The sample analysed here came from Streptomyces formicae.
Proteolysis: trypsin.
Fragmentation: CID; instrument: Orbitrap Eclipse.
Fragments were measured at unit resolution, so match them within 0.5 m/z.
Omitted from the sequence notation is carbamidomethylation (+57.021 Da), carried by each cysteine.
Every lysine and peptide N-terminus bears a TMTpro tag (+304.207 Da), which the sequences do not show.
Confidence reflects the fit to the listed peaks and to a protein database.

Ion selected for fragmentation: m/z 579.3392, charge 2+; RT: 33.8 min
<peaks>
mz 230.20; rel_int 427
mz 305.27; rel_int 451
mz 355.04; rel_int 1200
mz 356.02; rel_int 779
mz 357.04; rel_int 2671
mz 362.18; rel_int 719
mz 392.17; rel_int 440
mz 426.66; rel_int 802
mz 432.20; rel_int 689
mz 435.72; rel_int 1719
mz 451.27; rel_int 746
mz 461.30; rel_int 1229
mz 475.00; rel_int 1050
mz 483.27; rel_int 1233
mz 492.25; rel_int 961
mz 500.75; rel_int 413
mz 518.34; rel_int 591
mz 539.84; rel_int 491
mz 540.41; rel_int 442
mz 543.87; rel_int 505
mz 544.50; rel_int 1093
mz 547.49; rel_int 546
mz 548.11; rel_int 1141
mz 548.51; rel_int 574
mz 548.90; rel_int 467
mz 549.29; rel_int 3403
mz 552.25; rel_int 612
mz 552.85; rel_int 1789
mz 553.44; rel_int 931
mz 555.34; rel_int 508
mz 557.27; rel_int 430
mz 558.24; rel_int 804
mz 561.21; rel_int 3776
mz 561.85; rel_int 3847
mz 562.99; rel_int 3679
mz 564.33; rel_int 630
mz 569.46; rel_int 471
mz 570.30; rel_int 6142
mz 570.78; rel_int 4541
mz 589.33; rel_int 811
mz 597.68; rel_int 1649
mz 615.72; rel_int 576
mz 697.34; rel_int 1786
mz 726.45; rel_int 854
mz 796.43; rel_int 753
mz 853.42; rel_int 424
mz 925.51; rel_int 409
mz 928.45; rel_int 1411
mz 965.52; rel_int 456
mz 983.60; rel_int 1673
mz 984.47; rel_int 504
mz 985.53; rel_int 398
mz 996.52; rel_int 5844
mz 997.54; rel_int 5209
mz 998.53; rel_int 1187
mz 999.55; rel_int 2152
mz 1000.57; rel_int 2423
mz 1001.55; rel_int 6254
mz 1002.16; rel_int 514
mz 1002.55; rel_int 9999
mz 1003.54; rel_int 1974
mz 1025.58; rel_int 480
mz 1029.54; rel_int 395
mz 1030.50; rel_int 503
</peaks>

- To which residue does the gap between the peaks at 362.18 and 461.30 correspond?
  The spacing of 99.12 matches valine (V), whose residue mass is 99.07.

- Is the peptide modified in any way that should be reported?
  No modification to report.

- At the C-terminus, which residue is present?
  R (arginine).

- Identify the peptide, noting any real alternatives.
  1) GVGAHGSIR [99%]

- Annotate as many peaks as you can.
  362.18: b1, 432.20: y4, 435.72: b7(2+), 461.30: b2, 492.25: b8(2+), 518.34: b3, 552.25: y5-NH3, 569.46: y5, 570.30: prec-H2O(2+), 589.33: b4, 697.34: y7, 726.45: b5, 796.43: y8, 965.52: b8-H2O, 983.60: b8, 984.47: b8+i

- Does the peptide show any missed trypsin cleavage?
  None.